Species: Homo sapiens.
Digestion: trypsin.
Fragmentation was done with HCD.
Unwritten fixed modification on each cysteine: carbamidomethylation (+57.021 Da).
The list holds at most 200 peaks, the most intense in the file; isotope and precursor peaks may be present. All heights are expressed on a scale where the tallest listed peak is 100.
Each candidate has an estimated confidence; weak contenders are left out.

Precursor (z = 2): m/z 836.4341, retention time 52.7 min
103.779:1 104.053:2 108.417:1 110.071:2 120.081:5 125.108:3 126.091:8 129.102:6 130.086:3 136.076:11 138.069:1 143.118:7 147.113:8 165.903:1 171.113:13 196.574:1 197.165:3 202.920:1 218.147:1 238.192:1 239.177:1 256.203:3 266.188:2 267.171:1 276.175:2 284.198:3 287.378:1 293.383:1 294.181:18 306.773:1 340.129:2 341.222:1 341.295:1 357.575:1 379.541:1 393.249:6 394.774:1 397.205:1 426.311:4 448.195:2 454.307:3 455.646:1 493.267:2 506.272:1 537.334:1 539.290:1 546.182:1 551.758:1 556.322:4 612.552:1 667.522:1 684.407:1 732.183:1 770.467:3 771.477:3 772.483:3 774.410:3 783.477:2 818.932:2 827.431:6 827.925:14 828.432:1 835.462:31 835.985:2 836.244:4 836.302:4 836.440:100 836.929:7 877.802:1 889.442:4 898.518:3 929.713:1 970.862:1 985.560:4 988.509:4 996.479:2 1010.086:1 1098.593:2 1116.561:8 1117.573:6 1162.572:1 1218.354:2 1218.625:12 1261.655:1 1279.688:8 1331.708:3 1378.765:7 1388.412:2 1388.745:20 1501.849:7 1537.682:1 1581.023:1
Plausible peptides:
- [Acetyl]-KLGLTEVDSMYVFK (0.99)
Mods: acetylation on the N-terminus | Molecular formula: C77H122N16O23S | Precursor mass error: -3.2 ppm | Source protein: Calsequestrin-1 (CASQ1, P31415) | Residues: 120-133 | Protein's organism: Homo sapiens | Order not shown by the fragments: T5-E6, D8-S9
Fragment annotation: immonium M = 104.05; immonium F = 120.08; y1-H2O = 129.10; y1-NH3 = 130.09; immonium Y = 136.08; a1 = 143.12; y1 = 147.11; b1 = 171.11; a2 = 256.20; b2-H2O = 266.19; b2-NH3 = 267.17; b2 = 284.20; y2 = 294.18; b3 = 341.22; y3 = 393.25; a4 = 426.31; b4 = 454.31; b9++ = 493.27; b5-H2O = 537.33; y4-NH3 = 539.29; y4 = 556.32; b6 = 684.41; b7 = 783.48; p-H2O++ = 827.43; p-NH3++ = 827.93; p-NH3++ M+1 = 828.43; p++ = 836.44; b10 = 1116.56; b10 M+1 = 1117.57